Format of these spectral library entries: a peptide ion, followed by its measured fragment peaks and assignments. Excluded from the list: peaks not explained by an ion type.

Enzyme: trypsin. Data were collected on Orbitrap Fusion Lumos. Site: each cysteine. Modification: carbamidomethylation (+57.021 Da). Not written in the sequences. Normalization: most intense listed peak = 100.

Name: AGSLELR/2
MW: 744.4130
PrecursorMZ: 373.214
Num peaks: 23
101.071 16 a2
129.066 25 b2
145.061 5 int GS
158.092 15 y1-NH3
173.128 35 int SL-CO
175.119 66 y1
183.112 4 int SL-H2O
198.087 5 b3-H2O
201.123 9 int SL
215.138 9 int LE-CO
216.098 10 b3
243.134 8 int LE
271.176 15 y2-NH3
288.202 85 y2
330.166 5 int SLE
387.185 4 int GSLE
399.234 15 y3-H2O
400.220 6 y3-NH3
417.245 100 y3
530.328 45 y4
617.363 70 y5
656.371 50 y6-H2O
674.382 81 y6
Conf.: firm, 99%

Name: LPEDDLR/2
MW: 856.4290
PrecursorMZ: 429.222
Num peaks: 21
158.093 1 y1-NH3
175.119 10 y1
183.149 5 a2
199.107 13 int PE-CO
211.144 3 b2
227.102 9 int PE
271.176 3 y2-NH3
288.202 74 y2
342.129 3 int PED
360.102 2 int EDD
363.673 3 y6-H2O++
386.204 1 y3-NH3
403.229 11 y3
457.155 20 int PEDD
501.230 1 y4-NH3
518.256 26 y4
542.245 1 a5
570.236 2 b5
629.286 7 y5-H2O
647.297 60 y5
744.350 100 y6
Conf.: firm, 99%

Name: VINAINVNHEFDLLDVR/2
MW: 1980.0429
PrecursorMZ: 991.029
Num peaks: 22
158.092 7 y1-NH3
175.118 15 y1
185.165 14 a2
186.087 8 int NA
213.159 10 b2
228.133 9 int IN
274.187 100 y2
299.170 21 int INA
327.203 39 b3
370.246 7 a4
389.212 6 y3
398.239 34 b4
511.322 4 b5
615.377 21 y5
877.476 12 y7
1006.515 13 y8
1143.578 23 y9
1257.606 25 y10
1356.693 11 y11
1453.703 7 y12-NH3
1470.740 27 y12
1768.906 11 y15
Conf.: firm, 99%

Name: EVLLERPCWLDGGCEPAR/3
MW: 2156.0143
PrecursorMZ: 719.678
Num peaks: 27
159.091 12 imm W
175.119 6 y1
201.123 37 a2
211.107 5 b2-H2O
229.117 14 b2
324.191 6 b3-H2O
326.183 7 y3-NH3
343.208 18 y3
472.249 5 y4
632.281 3 y5
689.302 6 y6
722.420 4 b6-H2O
746.324 45 y7
861.349 45 y8
974.432 11 y9
979.502 10 b8-H2O
997.513 3 b8
1160.514 4 y10
1165.580 7 b9-H2O
1183.592 11 b9
1417.597 11 y12
1573.696 15 y13
1684.719 9 y14-H2O
1702.736 43 y14
1815.821 62 y15
1910.894 5 y16-H2O
1928.904 100 y16
Conf.: firm, 99%